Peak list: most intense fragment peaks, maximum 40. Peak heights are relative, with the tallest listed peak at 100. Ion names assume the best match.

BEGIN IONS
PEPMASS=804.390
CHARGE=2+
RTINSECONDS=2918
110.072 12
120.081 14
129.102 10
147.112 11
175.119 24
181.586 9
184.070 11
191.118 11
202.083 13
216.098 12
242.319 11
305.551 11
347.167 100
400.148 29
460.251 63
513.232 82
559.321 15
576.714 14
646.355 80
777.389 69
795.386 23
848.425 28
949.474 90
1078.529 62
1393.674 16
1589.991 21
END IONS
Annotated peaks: 175.119 y1, 347.167 y3, 460.251 y4, 559.321 y5, 646.355 y6, 777.389 y7, 848.425 y8, 949.474 y9, 1078.529 y10, 216.098 b2, 400.148 b4-NH3, 513.232 b5-NH3, 795.386 p-H2O^2, 184.070 SN-H2O internal, 202.083 SN internal
Potential peptides:
  QSSNLETAMSVIGDR (near certain)
Mods: none; Calculated mass: 1606.7621 Da; Intensity explained: 83%; Backbone bonds with an ion: 10 of 14; Source protein: Huntingtin-interacting protein K (HYPK, Q9NX55); Protein positions: 48-62; Species: Homo sapiens; Order taken from the database: Q1-S2, S3-L5, G13-D14

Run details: The sample material stems from Homo sapiens. Peptides were fragmented with HCD.